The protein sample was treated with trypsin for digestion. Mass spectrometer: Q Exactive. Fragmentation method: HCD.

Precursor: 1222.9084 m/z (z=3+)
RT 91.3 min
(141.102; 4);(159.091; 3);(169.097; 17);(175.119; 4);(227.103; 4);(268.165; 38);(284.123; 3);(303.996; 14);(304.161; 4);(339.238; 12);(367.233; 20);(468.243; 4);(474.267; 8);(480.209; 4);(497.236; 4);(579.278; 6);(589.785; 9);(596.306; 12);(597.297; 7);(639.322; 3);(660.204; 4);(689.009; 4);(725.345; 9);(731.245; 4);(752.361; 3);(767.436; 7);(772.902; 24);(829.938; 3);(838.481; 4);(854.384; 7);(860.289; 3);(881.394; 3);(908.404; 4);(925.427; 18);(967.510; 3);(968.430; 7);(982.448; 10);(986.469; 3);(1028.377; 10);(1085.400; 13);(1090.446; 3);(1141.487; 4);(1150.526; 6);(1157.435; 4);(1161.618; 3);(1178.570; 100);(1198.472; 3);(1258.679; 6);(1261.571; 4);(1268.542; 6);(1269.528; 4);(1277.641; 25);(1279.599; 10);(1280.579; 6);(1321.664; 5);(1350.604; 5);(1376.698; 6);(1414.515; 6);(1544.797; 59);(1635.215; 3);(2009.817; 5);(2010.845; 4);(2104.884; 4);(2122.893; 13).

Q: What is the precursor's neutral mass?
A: That works out to 3665.703 Da: (m/z − 1.00728) × 3.

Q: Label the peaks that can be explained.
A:
  175.119 y1 +R
  304.161 y2 +E
  474.267 y4 +AV
  752.361 y6 +YD
  881.394 y7 +E
  968.430 y8 +S
  1178.570 y10 +PL
  589.785 y10^2+
  1277.641 y11 +V
  639.322 y11^2+
  1376.698 y12 +V
  1544.797 y14 +PA
  772.902 y14^2+
  497.236 b5
  596.306 b6 +V
  725.345 b7 +E
  854.384 b8 +E
  925.427 b9 +A
  982.448 b10 +G
  1150.526 b12 +PA
  1350.604 b14 +EA
  2009.817 b20
  2122.893 b21 +I
  480.209 b5-17
  579.278 b6-17
  908.404 b9-17
  1261.571 b13-18
  2104.884 b21-18
  141.102 internal-PA-28
  169.097 internal-PA
  227.103 internal-EP
  268.165 internal-PAV
  367.233 internal-PAVV
  468.243 internal-PAAVE

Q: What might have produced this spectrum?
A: QEPAAVEEAGPAEANEDDADIPAVVPLSEYDAVER [0.99]